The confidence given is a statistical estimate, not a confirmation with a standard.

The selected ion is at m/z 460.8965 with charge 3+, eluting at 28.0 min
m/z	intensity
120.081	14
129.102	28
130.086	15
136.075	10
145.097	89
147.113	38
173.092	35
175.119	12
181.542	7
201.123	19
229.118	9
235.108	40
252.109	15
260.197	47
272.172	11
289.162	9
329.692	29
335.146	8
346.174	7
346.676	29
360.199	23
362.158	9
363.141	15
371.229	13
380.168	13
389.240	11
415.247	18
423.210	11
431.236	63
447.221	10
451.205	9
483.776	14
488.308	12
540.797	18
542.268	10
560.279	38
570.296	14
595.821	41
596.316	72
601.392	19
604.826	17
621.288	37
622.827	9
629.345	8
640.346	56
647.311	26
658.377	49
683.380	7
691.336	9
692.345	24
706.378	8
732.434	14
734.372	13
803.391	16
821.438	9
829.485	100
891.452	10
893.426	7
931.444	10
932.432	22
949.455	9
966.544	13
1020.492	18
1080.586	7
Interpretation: SK[+72.0211]FADLSEAANR 30%
Neutral mass: 1379.668 Da
Explained peaks: 120.08 is Imm-F; 175.12 is y1+; 289.16 is y2+; 360.20 is y3+; 431.24 is y4+; 447.22 is int FADL; 542.27 is y5-H2O+; 560.28 is y5+; 621.29 is b5+; 647.31 is y6+; 706.38 is a6+; 734.37 is b6+; 803.39 is b7-H2O+; 932.43 is b8-H2O+

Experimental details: Sampled organism(s): Homo sapiens. Doxycycline and biotin 24 h; nuclear extracts pulled down on streptavidin magnetic beads, eluted in Laemmli buffer, trypsin digested; nanoLC C18 210 min gradient, Orbitrap Fusion Lumos DDA positive mode, CID ion trap MS2. Sample conditions: strain: JVM2; material: nuclear protein extract; genotype: BioID2 only (control); treatment: doxycycline 0.1 ug/mL and biotin 50 uM; time: 24 h; extract: streptavidin pull-down of biotinylated proteins. The proteins were cleaved with trypsin. Which instrument and fragmentation? Orbitrap Fusion Lumos and HCD.